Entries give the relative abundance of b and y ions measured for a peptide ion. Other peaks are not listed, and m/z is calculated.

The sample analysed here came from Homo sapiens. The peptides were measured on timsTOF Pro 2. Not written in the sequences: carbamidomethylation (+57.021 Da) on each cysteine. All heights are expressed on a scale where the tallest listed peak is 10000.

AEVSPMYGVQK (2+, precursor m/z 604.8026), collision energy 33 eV
[300.155, 4519] [b3]
[387.187, 8667] [b4]
[431.261, 7261] [y4]
[594.325, 9629] [y5]
[725.365, 10000] [y6]
[822.418, 7334] [y7]
[909.450, 6445] [y8]
[1008.518, 8594] [y9]

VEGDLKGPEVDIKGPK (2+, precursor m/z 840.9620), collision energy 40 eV
[301.187, 10000] [y3]
[514.251, 5161] [b5]
[699.367, 9043] [b7]
[796.420, 6880] [b8]
[982.557, 4395] [y9]
[1039.578, 7324] [y10]
[1139.558, 1910] [b11]

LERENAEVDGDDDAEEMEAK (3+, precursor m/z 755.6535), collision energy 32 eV
[218.150, 6250] [y2]
[399.235, 5664] [b3]
[421.704, 6523] [b7 2+]
[471.238, 4609] [b8 2+]
[478.233, 4219] [y4]
[528.751, 4766] [b9 2+]
[557.262, 7422] [b10 2+]
[605.232, 6016] [y11 2+]
[607.276, 5117] [y5]
[614.776, 3984] [b11 2+]
[662.746, 5859] [y12 2+]
[672.289, 3594] [b12 2+]
[712.280, 10000] [y13 2+]
[713.358, 2461] [b6]
[729.803, 6484] [b13 2+]
[736.318, 3984] [y6]
[807.355, 6484] [y7]
[812.320, 4062] [y15 2+]
[829.842, 4023] [b15 2+]
[842.400, 4453] [b7]
[894.364, 3008] [b16 2+]
[922.382, 3906] [y8]
[941.469, 3164] [b8]
[1011.913, 2852] [y18 2+]
[1024.405, 7695] [b18 2+]
[1037.409, 2422] [y9]
[1056.496, 430] [b9]
[1152.436, 2578] [y10]
[1209.458, 4414] [y11]
[1228.544, 3984] [b11]
[1324.484, 1562] [y12]